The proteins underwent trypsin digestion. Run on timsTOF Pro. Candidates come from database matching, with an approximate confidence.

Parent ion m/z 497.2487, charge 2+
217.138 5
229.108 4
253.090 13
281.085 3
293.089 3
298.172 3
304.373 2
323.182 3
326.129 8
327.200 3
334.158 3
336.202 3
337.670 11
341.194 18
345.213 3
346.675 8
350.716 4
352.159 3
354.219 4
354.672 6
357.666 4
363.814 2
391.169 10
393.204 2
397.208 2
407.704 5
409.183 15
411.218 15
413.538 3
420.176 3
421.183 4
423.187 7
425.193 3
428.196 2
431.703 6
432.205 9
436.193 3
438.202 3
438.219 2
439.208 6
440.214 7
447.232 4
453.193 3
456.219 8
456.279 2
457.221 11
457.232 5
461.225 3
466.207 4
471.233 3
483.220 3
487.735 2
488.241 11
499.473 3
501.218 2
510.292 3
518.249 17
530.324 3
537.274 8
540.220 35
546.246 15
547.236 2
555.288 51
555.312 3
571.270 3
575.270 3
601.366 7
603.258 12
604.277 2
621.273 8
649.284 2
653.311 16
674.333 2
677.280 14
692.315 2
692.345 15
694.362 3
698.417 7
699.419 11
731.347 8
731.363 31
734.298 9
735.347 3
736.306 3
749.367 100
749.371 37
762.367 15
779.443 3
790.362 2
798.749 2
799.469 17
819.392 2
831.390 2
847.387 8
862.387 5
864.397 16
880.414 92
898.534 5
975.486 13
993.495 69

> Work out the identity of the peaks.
{"y3 +HGK": 341.194, "y4 +D": 456.219, "y5 +V": 555.288, "y6 +H": 692.345, "y6++": 346.675, "y7 +G": 749.371, "y8 +M": 880.414, "b4": 439.208, "b6 +VD": 653.311, "b7 +H": 790.362, "b8 +G": 847.387, "y3-H2O": 323.182, "y4-H2O": 438.202, "y5-H2O": 537.274, "y6-H2O": 674.333, "y6-H2O++": 337.670, "y7-H2O": 731.363, "y8-H2O": 862.387, "y8-H2O++": 431.703, "a2": 217.138, "a4": 411.218, "a7": 762.367, "a8": 819.392, "p-H2O++": 488.241, "p": 993.495, "internal-MGH": 326.129, "internal-HVD": 352.159, "internal-GHVD": 409.183, "internal-MGHV": 425.193}

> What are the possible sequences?
1. IMGHVDHGK 0.99

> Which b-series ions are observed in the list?
b4, b6, b7 and b8.

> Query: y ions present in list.
y3, y4, y5, y6, y7 and y8.

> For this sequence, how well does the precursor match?
Error -3.4 ppm vs. calculated m/z 497.2504.

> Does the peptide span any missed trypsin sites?
No missed cleavages.